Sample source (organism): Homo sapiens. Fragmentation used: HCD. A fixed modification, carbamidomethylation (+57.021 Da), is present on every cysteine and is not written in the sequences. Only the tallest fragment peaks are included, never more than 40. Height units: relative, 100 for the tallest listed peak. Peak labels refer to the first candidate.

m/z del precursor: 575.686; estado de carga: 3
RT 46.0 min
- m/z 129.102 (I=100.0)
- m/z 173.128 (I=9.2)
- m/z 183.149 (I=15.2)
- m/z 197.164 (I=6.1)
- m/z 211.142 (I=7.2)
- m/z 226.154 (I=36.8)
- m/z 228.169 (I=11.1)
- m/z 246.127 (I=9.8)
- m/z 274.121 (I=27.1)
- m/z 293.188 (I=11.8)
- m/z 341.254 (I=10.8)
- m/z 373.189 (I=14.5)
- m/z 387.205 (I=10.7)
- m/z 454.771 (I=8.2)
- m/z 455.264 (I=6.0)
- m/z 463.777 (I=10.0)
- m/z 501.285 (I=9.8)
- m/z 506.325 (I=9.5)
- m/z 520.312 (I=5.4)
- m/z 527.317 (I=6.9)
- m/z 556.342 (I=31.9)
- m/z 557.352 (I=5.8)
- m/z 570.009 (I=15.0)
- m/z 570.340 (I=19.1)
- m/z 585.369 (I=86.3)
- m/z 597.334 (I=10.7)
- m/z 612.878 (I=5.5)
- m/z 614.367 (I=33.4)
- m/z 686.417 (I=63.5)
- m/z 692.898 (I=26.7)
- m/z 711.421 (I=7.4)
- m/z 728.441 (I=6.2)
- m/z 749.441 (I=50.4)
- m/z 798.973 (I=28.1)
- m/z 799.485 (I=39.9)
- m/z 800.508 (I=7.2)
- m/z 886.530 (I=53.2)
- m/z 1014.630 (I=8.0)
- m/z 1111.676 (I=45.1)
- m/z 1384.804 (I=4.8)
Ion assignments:
585.369: y_5
293.188: y_5^2+
686.417: y_6 +T
886.530: y_8 +SI
1014.630: y_9 +K
1111.676: y_10 +P
556.342: y_10^2+
612.878: y_11^2+ +I
1384.804: y_12 +C
692.898: y_12^2+
749.441: y_13^2+ +I
798.973: y_14^2+ +V
228.169: b_2 +KV
341.254: b_3 +I
501.285: b_4 +C
614.367: b_5 +I
711.421: b_6 +P
463.777: b_8^2+ +KS
520.312: b_9^2+ +I
211.142: b_2-NH3
597.334: b_5-NH3
454.771: b_8-H2O^2+
455.264: b_8-NH3^2+
570.009: p-NH3^3+
226.154: PK internal
246.127: IC-CO internal
274.121: IC internal
373.189: VIC internal
387.205: ICI internal
527.317: PKSIT internal
570.340: p-NH3^3+ iso1
First choice: KVICIPKSITPSRIL (confident)
Mods: only the fixed ones | Molecular formula: C78H141N21O20S | Explained intensity: 77% | Backbone bonds with an ion: 10 of 14 | Protein: Aldo-keto reductase family 1 member A1 (AKR1A1, P14550) | Stretches of unproven order: P11-L15